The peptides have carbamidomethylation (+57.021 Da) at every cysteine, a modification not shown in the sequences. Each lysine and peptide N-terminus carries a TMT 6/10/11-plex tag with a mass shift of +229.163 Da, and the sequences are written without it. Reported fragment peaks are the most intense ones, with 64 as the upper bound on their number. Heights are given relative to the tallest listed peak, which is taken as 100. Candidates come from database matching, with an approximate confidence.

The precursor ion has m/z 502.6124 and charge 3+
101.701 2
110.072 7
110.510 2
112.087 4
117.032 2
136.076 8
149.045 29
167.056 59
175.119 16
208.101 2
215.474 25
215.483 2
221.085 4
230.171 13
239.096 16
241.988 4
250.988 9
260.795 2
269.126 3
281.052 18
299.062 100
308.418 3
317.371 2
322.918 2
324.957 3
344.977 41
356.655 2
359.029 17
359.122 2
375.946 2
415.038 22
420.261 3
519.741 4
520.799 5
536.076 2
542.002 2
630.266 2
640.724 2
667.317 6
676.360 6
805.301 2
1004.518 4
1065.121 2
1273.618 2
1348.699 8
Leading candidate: HKDSNYQR - 90%
Formula: C59[13C]8H106N18[15N]2O19; Monoisotopic mass: 1504.8152 Da; Error: +0.1 ppm; Source protein: Superkiller complex protein 3 (SKIC3, Q6PGP7); Protein positions: 1154-1161; Observed mass: 1504.815 Da
Explained peaks: 110.072 = imm H; 112.087 = imm R-NH3; 136.076 = imm Y; 175.119 = y1; 230.171 = tag ion; 420.261 = b3(2+); 520.799 = b5(2+); 667.317 = y5

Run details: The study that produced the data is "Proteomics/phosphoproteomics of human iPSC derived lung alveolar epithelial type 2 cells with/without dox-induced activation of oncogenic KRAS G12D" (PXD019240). Organism: Homo sapiens. Experimental condition: strain: iPSC line with NKX2-1 GFP and SFTPC tdTomato reporters; material: iPSC-derived alveolar epithelial type 2 cells; genotype: doxycycline-inducible KRAS G12D in AAVS1; extract: whole proteome; tmt mix: doxycycline vs vehicle. The digestion used trypsin. Instrument of acquisition: Q Exactive HF-X. The software merged each recognised isotope cluster into one peak at charge 1.